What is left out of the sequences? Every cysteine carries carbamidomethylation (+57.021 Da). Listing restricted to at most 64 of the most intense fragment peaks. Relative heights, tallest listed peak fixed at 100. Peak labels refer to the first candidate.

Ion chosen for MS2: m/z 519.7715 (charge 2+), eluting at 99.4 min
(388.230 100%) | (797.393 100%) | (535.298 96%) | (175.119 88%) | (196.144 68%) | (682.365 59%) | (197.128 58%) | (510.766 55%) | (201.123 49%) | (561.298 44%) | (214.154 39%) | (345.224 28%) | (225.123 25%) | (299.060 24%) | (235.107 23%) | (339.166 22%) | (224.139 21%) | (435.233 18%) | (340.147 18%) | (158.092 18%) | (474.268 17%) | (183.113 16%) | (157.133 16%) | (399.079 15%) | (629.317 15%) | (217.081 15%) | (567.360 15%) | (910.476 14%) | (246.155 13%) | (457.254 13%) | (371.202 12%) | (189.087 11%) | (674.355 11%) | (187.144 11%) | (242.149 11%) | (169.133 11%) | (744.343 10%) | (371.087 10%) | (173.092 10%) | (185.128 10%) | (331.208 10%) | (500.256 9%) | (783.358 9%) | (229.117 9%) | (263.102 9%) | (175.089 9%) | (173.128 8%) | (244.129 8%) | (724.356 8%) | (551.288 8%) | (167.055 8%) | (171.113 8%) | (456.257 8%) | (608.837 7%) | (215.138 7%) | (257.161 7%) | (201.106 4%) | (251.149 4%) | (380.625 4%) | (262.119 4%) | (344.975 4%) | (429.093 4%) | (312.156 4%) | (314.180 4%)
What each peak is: y1-NH3 = 158.092; y1 = 175.119; int. LD-CO = 201.123; a2 = 214.154; b2-H2O = 224.139; b2-NH3 = 225.123; int. LD = 229.117; int. DF-CO = 235.107; b2 = 242.149; y2-NH3 = 257.161; int. FGG = 262.119; int. DF = 263.102; y3-NH3 = 314.180; y3 = 331.208; b3-H2O = 339.166; b3-NH3 = 340.147; y4-NH3 = 371.202; y4 = 388.230; prec-H2O++ = 510.766; y5 = 535.298; y6 = 682.365; y7 = 797.393; y8 = 910.476
Possible sequences:
* QLDFFGGVR (secure, 99%)
PTMs: none
Formula: C48H71N13O13
Monoisotopic mass: 1037.5294 Da
Intensity explained: 58%
Source protein: Glycosyl transferase family 2 (SPOA0001, Q5LLM1)
Protein positions: 190-198
Taxon: Ruegeria pomeroyi
Measured neutral mass: 1037.528 Da
Likely also present: IHAAGTLSEVTAALDGHPYR (4+), giving b2 = 251.149; y3 = 435.233; b6 = 551.288; y5 = 629.317; y6 = 744.343

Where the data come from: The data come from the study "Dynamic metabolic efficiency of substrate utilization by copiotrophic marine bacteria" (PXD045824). The study covers Alteromonas macleodii and Ruegeria pomeroyi DSS-3. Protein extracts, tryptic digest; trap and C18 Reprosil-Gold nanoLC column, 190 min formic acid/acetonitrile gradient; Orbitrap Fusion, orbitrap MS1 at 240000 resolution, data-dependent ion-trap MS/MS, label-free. Recorded for this sample: strain: DSS-3; material: cells; medium: acetate. The sample was digested using trypsin. Instrument used: Orbitrap Fusion.